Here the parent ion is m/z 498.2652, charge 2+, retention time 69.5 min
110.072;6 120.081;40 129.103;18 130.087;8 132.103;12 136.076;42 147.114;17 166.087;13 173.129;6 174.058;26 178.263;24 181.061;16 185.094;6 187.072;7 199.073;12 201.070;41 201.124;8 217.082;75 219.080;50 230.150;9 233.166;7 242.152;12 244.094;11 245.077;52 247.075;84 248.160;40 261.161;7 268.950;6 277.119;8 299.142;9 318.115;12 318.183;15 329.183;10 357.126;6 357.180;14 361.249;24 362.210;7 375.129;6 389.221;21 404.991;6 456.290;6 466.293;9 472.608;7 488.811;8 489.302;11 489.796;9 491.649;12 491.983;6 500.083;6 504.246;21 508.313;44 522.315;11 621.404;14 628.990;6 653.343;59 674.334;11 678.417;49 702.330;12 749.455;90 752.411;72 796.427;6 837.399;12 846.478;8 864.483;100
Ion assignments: 120.081 (imm(F)), 129.103 (y1-H2O+), 130.087 (y1-NH3+), 147.114 (y1+), 187.072 (internal-DA), 219.080 (a2+), 230.150 (y2-H2O+), 233.166 (internal-IF-CO), 242.152 (internal-AGI), 244.094 (internal-DAG), 247.075 (b2+), 248.160 (y2+), 261.161 (internal-IF), 318.115 (b3+), 318.183 (internal-GIF), 357.126 (b4-H2O+), 361.249 (y3+), 362.210 (internal-FIT), 375.129 (b4+), 389.221 (internal-AGIF), 508.313 (y4+), 621.404 (y5+), 678.417 (y6+), 749.455 (y7+), 846.478 (y8-H2O+), 864.483 (y8+)
Potential peptides: {"MDAGIFITK": "99%"}
Modified residues: none
Formula: C45H74N10O13S
Mass error: +0.1 ppm
Share of listed intensity explained: 51%
Bond coverage: 8 of 8
Protein: Phosphatidylinositol-3,5-bisphosphate 3-phosphatase MTMR8 (MTMR8, Q96EF0)
Residues: 317-325
Taxon: Homo sapiens
Observed mass: 994.516 Da
Residues the ladder does not order: none

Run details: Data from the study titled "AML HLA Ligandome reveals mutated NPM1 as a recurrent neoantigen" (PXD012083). Sampled organism(s): Homo sapiens. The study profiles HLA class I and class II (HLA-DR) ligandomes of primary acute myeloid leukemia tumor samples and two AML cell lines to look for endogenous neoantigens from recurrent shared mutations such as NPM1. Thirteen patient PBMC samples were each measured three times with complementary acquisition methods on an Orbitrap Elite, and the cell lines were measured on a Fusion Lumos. Conditions of this sample: clinical group: acute myeloid leukemia; extract: HLA-bound peptides (immunoprecipitation). There was no protease digestion in this experiment. How were the ions fragmented? By HCD.